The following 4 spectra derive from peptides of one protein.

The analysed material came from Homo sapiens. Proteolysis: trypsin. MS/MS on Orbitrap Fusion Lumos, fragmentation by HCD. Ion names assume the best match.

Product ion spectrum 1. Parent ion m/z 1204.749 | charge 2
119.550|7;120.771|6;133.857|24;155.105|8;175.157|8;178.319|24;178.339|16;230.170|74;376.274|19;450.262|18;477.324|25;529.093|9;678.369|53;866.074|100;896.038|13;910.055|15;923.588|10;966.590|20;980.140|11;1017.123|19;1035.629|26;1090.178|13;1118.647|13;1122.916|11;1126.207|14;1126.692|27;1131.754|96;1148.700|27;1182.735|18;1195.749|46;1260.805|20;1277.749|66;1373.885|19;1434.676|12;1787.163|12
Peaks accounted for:
ion	m/z
y1	376.274
y2	477.324
y6	1131.754
y7	1260.805
y8	1373.885
y9++	866.074
y10++	923.588
y11++	980.140
b2	450.262
b4	678.369
b5	1035.629
b6	1148.700
b7	1277.749
b10++	910.055
b11++	966.590
b12++	1017.123
p-H2O++	1195.749
tag ion	230.170
Top candidate: (tmt)-GYLDK(tmt)LEPSK(tmt)ITK(tmt) [99%]

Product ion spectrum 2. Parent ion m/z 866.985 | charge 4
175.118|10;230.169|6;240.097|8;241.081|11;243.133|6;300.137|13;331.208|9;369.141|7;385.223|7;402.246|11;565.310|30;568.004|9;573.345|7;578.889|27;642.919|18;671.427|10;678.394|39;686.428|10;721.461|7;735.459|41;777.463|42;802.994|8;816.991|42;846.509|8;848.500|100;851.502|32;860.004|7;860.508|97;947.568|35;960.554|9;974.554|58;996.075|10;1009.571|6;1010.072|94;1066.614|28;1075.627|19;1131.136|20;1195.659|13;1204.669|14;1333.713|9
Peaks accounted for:
ion	m/z
y1	175.118
y3	331.208
y4	402.246
y5	565.310
y6	678.394
y7	777.463
y8	848.500
y9	947.568
y10	1075.627
y11	1204.669
y12	1333.713
b3	573.345
b4	686.428
b6++	578.889
b7++	642.919
b8++	671.427
b9++	735.459
b10++	816.991
b11++	860.508
b13++	974.554
b14++	1010.072
b15++	1066.614
b16++	1131.136
b17++	1195.659
y4-NH3	385.223
b11-H2O++	851.502
internal-EL	243.133
internal-PMA	300.137
tag ion	230.169
Top candidate: (tmt)-LTELLK(tmt)QGQYSPMAIEEQVAVIYAGVR [99%]

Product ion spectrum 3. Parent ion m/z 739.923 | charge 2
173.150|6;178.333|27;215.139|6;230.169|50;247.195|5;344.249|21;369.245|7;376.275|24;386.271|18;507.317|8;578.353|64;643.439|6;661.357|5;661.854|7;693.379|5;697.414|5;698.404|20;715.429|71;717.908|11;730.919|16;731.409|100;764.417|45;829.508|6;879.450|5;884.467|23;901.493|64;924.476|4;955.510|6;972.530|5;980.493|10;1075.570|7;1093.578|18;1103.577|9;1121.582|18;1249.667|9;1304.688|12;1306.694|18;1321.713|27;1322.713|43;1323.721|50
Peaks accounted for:
ion	m/z
y1	376.275
y2	507.317
y3	578.353
y4	693.379
y5	764.417
y6	879.450
y7	980.493
y8	1093.578
b1	386.271
b4	715.429
b6	901.493
b7	972.530
b8	1103.577
y8-H2O	1075.570
b4-H2O	697.414
b4-NH3	698.404
b6-NH3	884.467
b7-NH3	955.510
p-H2O++	730.919
p-NH3++	731.409
internal-LT	215.139
tag ion	230.169
Top candidate: (tmt)-RLTDADAMK(tmt) [99%]

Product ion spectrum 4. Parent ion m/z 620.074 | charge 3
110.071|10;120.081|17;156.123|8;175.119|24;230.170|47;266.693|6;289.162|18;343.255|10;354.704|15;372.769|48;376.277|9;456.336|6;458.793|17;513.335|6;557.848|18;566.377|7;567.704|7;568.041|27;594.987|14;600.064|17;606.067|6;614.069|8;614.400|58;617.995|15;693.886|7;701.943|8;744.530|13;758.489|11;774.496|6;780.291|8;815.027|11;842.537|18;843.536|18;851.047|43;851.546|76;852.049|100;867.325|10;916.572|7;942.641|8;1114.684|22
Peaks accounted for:
ion	m/z
y1	175.119
y2++	266.693
y4	744.530
y4++	372.769
y6	916.572
y6++	458.793
y8++	701.943
y9++	758.489
b1	343.255
b2	456.336
b4	942.641
b6	1114.684
b6++	557.848
b7++	614.400
p-H2O+++	614.069
tag ion	230.170
Top candidate: (tmt)-LIK(tmt)EGDIVK(tmt)R [99%]

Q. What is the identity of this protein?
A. ATP synthase F(1) complex subunit alpha, mitochondrial (ATP5F1A, P25705).

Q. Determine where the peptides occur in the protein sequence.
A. LIKEGDIVKR (124-133), RLTDADAMK (262-270), LTELLKQGQYSPMAIEEQVAVIYAGVR (467-493), GYLDKLEPSKITK (494-506).

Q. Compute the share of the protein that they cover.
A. 59 of its 553 residues (11%).